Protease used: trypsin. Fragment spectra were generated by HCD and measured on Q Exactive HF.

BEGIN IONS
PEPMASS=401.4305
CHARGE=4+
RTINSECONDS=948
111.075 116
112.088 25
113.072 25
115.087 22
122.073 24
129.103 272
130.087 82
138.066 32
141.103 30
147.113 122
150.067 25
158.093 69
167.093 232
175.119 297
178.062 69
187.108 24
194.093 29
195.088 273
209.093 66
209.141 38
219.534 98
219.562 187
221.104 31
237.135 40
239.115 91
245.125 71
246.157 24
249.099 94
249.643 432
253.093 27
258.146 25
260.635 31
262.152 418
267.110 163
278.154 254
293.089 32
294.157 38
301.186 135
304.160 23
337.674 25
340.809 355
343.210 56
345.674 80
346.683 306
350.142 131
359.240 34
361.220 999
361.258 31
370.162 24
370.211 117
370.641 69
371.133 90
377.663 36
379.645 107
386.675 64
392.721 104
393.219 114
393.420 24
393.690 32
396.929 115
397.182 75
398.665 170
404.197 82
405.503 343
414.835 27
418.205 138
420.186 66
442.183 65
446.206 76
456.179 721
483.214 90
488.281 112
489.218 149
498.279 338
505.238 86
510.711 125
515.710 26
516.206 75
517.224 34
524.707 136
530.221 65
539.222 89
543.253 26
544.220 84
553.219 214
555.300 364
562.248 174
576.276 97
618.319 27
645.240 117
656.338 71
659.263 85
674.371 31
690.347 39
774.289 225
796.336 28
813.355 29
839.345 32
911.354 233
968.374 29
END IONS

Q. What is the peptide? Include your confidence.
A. HEEREDDHGHVSR 99%

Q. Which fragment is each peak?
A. 112.09 (imm R-NH3), 158.09 (y1-NH3), 167.09 (internal HG-CO), 175.12 (y1), 187.11 (internal VS), 195.09 (internal HG), 209.14 (internal HV-CO), 237.14 (internal HV), 239.12 (a2), 245.13 (y2-NH3), 249.10 (b2-H2O), 249.64 (y4 2+), 253.09 (internal DH), 262.15 (y2), 267.11 (b2), 278.15 (y5 2+), 294.16 (internal GHV), 337.67 (y6-H2O 2+), 343.21 (y3-H2O), 346.68 (y6 2+), 350.14 (b8 3+), 361.22 (y3), 396.93 (prec-H2O 4+), 397.18 (prec-H2O 4+ iso1), 398.67 (b6 2+), 404.20 (y7 2+), 414.84 (b10 3+), 446.21 (y11 3+), 456.18 (b7 2+), 489.22 (y12 3+), 498.28 (y4), 516.21 (internal REDD), 517.22 (y9-H2O 2+), 524.71 (b8 2+), 530.22 (internal ERED), 553.22 (b9 2+), 555.30 (y5), 911.35 (b7)

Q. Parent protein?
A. Heat shock protein 67B3 (Hsp67Bc, P22979), residues 110 to 122.